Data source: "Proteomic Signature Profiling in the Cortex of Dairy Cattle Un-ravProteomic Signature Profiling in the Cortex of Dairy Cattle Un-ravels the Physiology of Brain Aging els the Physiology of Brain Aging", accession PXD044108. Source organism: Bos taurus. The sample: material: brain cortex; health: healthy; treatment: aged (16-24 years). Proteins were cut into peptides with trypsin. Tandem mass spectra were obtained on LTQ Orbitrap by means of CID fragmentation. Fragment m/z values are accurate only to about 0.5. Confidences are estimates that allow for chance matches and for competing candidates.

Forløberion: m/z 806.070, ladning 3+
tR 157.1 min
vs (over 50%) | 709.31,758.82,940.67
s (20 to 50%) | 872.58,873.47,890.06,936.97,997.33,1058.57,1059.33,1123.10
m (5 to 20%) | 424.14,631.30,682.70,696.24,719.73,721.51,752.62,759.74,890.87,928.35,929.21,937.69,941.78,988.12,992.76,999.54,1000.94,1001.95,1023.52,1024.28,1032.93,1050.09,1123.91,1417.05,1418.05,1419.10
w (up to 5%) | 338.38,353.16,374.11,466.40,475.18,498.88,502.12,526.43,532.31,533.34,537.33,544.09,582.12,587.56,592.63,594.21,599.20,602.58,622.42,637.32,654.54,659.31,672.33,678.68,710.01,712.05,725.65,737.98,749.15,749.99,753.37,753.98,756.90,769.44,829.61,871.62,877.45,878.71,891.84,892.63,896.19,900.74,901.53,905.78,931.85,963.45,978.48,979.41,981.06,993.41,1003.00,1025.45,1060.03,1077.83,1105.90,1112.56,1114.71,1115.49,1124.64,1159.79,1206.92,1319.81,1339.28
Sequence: GIEDEQDLVPLEVTGVVFHYR isolated at M+1, probability 0.80; or something else, probability 0.20
Neutral mass: 2415.188 Da (M+1 peak)
Annotated peaks: 475.18 y3 | 622.42 y4 | 672.33 b6 | 709.31 y12++ | 719.73 b13++ | 721.51 y5 | 758.82 y13++ | 872.58 y15++ | 877.45 y7 | 936.97 y16++ | 978.48 y8 | 999.54 b9 | 1000.94 y17++ | 1058.57 y18++ | 1123.10 y19++ | 1319.81 y11